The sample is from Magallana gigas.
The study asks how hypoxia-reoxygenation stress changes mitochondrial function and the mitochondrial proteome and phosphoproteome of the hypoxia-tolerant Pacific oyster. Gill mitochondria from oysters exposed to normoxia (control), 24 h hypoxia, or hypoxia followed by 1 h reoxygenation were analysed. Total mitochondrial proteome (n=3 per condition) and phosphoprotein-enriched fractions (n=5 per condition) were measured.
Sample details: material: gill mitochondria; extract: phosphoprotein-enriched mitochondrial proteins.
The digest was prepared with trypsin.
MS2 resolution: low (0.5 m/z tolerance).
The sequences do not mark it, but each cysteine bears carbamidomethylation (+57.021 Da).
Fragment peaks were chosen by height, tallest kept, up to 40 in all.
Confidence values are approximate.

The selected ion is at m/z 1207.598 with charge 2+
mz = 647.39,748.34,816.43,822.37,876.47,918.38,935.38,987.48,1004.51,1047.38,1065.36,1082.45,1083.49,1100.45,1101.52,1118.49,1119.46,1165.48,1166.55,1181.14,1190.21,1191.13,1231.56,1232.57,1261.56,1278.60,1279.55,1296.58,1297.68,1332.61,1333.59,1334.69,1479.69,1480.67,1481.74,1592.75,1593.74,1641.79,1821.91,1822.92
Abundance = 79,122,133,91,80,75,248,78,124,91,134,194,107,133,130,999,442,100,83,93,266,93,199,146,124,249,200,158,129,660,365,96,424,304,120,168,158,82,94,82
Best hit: SNYDITQLFTINQQTGDVQTK
Probability: 99%
Mods: none; Elemental formula: C104H164N28O38; Theoretical neutral mass: 2413.1761 Da; Matched intensity: 81%; Backbone bonds with an ion: 10 of 20; Protein match: Cadherin-87A (CGI_10025806, K1Q4S5); Residues whose order the peaks leave open: S1-I5, T6-Q7, G16-K21
Matched peaks: 647.39 (y6), 748.34 (y7), 822.37 (b7), 876.47 (y8), 918.38 (b8-NH3), 935.38 (b8), 987.48 (y9-NH3), 1004.51 (y9), 1065.36 (b9-NH3), 1082.45 (b9), 1083.49 (b9 M+1), 1100.45 (y10-H2O), 1118.49 (y10), 1119.46 (y10 M+1), 1165.48 (b10-H2O), 1166.55 (b10-H2O M+1), 1231.56 (y11), 1232.57 (y11 M+1), 1278.60 (b11-H2O), 1296.58 (b11), 1297.68 (b11 M+1), 1332.61 (y12), 1333.59 (y12 M+1), 1479.69 (y13), 1480.67 (y13 M+1), 1592.75 (y14), 1593.74 (y14 M+1), 1821.91 (y16), 1822.92 (y16 M+1)